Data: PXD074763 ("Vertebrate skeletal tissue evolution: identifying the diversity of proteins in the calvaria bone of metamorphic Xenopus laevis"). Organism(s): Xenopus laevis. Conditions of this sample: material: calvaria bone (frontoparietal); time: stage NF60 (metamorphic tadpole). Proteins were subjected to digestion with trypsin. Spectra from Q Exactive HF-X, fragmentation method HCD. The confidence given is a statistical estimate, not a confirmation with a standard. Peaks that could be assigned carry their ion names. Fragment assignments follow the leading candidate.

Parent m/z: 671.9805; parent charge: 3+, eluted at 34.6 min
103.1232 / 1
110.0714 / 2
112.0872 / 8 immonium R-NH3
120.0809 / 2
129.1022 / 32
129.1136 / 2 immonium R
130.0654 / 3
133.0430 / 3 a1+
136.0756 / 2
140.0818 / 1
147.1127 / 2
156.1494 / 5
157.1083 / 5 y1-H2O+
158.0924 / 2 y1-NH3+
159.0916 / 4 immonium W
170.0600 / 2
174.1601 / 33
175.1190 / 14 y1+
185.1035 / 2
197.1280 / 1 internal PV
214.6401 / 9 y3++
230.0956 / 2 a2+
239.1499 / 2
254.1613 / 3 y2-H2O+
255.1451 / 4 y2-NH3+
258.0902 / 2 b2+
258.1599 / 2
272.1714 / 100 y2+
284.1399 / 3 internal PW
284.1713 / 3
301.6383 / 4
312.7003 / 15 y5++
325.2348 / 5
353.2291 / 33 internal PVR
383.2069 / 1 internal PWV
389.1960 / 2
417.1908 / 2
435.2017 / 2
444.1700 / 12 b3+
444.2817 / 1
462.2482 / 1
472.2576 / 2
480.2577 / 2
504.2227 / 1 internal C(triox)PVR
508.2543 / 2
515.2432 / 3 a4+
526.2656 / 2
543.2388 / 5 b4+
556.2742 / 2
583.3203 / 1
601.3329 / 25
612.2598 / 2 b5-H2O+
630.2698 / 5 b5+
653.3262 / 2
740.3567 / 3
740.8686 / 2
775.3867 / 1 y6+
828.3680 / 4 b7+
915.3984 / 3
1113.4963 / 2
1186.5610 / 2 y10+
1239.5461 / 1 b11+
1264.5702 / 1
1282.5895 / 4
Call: C(cam)PWVSPTPAENC(triox)PVRPR
Confidence in the match: very likely
Modifications: carbamidomethylation on C1 and trioxidation on C12; Molecular formula: C85H132N26O27S2; Calculated monoisotopic mass: 2012.9197 Da; Matched intensity: 60%; Bonds covered: 10 of 16; Observed mass: 2012.920 Da; Stretches of unproven order: C1-P2, P6-T7, P8-N11, P13-V14